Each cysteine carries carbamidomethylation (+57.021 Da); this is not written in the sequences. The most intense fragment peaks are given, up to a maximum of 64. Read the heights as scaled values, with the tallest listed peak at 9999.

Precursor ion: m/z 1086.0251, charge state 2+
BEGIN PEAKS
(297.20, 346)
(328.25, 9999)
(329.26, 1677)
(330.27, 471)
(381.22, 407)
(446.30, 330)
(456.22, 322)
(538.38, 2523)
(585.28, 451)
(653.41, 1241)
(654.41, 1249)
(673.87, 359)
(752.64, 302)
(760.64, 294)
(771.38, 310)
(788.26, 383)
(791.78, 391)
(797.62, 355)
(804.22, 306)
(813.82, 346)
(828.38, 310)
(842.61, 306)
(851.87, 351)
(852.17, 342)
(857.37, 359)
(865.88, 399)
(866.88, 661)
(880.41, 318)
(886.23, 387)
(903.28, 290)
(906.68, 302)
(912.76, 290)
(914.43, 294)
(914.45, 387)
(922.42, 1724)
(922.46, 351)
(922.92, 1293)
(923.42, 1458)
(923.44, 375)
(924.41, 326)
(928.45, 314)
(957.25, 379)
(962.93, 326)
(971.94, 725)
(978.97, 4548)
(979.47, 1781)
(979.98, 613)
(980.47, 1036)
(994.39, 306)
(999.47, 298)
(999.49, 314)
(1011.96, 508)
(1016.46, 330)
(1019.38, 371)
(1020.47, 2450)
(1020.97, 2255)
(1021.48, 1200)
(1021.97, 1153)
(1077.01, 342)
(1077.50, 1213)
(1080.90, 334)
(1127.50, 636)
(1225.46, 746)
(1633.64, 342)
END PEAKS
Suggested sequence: DVPEGSDKVAEDEFDPIPVL
P(correct): 0.90
Could also be: none found
Modifications: none; Monoisotopic mass: 2170.0318 Da; Precursor error: +1.8 ppm; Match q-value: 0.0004; Protein: AP2-associated protein kinase 1 (AAK1, Q2M2I8); Species: Homo sapiens
Peak labels:
  328.25 y3
  538.38 y5
  653.41 y6
  978.97 y18++
  585.28 b6
  828.38 b8
  1127.50 b11
  1633.64 b15
  922.42 b17++
  1020.47 b19++
  1225.46 b12-NH3
  1077.01 precursor-H2O++

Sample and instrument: Organism of origin: Homo sapiens. Sample details: material: neural retina; clinical group: healthy (no visual impairment). Protease for the digest: chymotrypsin. Acquisition was done on timsTOF Pro 2. Fragment tolerance: 0.5 m/z.